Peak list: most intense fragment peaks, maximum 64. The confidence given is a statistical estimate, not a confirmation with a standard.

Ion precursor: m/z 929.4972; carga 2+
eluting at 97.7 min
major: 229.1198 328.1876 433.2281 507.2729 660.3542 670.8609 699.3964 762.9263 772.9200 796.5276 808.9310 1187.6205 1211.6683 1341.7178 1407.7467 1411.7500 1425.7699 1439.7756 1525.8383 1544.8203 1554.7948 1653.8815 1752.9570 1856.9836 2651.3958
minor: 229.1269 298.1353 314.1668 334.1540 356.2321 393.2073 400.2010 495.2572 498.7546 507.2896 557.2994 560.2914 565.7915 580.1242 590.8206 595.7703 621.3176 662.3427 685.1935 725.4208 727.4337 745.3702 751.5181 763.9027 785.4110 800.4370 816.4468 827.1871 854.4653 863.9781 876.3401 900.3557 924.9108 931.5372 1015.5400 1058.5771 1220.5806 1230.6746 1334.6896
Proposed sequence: ELAPLFEELRQVVEVS
Certainty: 99%
Other candidates: none
Chemical formula: C84H136N20O27
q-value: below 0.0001
Protein: Ragulator complex protein LAMTOR3 (LAMTOR3, Q17QQ1)
Taxon: Bos taurus
Fragment annotation: 314.1668 = b(3), 328.1876 = internal VVE, 393.2073 = b(4)-H2O, 433.2281 = y(4), 590.8206 = b(10)-H2O^2+, 660.3542 = y(6), 762.9263 = b(13)^2+, 763.9027 = y(13)-H2O^2+, 772.9200 = y(13)^2+, 816.4468 = y(7), 1058.5771 = y(9), 1187.6205 = y(10), 1334.6896 = y(11), 1407.7467 = b(12)-H2O, 1425.7699 = b(12), 1544.8203 = y(13), 1653.8815 = b(14), 1752.9570 = b(15)

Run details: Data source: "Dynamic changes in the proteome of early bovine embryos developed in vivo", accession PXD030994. This sample is of Bos taurus origin. Proteins were proteolysed with trypsin. Analysis was carried out on timsTOF Pro.